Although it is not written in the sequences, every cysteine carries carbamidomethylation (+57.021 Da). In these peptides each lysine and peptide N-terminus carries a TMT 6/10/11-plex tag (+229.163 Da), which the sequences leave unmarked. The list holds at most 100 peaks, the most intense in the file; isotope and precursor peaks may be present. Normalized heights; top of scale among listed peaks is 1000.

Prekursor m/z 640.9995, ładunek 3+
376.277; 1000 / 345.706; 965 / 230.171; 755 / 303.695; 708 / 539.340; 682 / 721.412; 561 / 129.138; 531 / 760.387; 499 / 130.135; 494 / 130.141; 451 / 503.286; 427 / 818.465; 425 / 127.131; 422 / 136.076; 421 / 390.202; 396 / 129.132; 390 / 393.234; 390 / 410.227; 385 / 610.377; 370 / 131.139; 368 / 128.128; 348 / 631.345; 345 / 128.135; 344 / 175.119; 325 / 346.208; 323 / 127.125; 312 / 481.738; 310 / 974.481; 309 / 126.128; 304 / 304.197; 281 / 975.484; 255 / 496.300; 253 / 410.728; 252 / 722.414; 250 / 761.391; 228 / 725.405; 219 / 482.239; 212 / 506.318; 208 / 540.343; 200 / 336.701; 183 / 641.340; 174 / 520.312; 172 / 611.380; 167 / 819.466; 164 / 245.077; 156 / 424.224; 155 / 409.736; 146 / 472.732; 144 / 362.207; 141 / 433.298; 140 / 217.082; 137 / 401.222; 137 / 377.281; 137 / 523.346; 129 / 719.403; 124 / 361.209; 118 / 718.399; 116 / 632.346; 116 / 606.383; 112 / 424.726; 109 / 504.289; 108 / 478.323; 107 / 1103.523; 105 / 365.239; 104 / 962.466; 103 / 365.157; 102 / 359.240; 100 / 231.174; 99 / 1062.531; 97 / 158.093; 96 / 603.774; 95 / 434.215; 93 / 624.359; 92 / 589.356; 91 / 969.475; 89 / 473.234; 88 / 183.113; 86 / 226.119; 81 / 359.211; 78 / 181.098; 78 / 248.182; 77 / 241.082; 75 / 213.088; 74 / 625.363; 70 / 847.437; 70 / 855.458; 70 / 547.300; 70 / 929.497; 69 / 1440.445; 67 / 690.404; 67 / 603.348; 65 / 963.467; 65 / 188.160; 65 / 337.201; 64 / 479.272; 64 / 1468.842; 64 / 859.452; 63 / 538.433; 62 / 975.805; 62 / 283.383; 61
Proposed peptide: CLQEVDEPPQHALR, confident
Elemental formula: C79[13C]4H134N23[15N]O26S
Calculated monoisotopic mass: 1919.9726 Da
Matched intensity: 50%
Protein: Phosphatidylethanolamine-binding protein 1 (Pebp1, P70296)
Protein's organism: Mus musculus
Neutral mass: 1919.977 Da
Specificity: one end was not made by the enzyme
Residues whose order the peaks leave open: A12-L13
Peak annotations: 126.128 reporter; 127.125 reporter; 127.131 reporter; 128.128 reporter; 128.135 reporter; 129.132 reporter; 129.138 reporter; 130.135 reporter; 130.141 reporter; 131.139 reporter; 158.093 y(1)-NH3; 175.119 y(1); 230.171 cleaved tag; 231.174 cleaved tag iso1; 359.240 y(3); 361.209 y(6)(2+); 362.207 a(1); 390.202 b(1); 401.222 y(7)-NH3(2+); 409.736 y(7)(2+); 434.215 internal-PQHA; 479.272 y(4)-NH3; 496.300 y(4); 503.286 b(2); 504.289 b(2) iso1; 547.300 internal-PQHAL; 603.348 a(3); 624.359 y(5); 625.363 y(5) iso1; 631.345 b(3); 632.346 b(3) iso1; 721.412 y(6); 722.414 y(6) iso1; 760.387 b(4); 761.391 b(4) iso1; 818.465 y(7); 819.466 y(7) iso1; 859.452 b(5); 929.497 y(8)-H2O; 974.481 b(6); 975.484 b(6) iso1; 1062.531 y(9); 1103.523 b(7)

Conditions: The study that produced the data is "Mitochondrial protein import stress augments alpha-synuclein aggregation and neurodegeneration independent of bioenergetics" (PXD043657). Species: Mus musculus. Recorded for this sample: material: spinal cord, Triton X-100 insoluble fraction; extract: 0.5% Triton X-100 insoluble fraction. Cleaved with trypsin. The experiment used Orbitrap Fusion Lumos as its mass spectrometer.